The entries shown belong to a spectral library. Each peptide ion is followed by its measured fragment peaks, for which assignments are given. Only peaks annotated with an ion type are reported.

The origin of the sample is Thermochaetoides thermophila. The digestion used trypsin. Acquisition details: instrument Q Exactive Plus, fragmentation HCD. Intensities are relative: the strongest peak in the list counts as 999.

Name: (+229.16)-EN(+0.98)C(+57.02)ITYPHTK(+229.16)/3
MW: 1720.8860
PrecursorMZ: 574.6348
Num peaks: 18
110.071 358 imm. H
136.075 667 imm. Y
230.170 734 intact tag
235.118 342 PH internal
307.693 363 y3++
347.215 281 y4-H2O++
356.220 504 y4++
376.275 963 y1
474.238 592 b2
477.322 999 y2
614.382 412 y3
634.268 544 b3
711.434 935 y4
747.353 331 b4
830.389 371 b5-H2O
848.400 593 b5
983.471 225 a6
1011.461 457 b6
Probability correct: 98%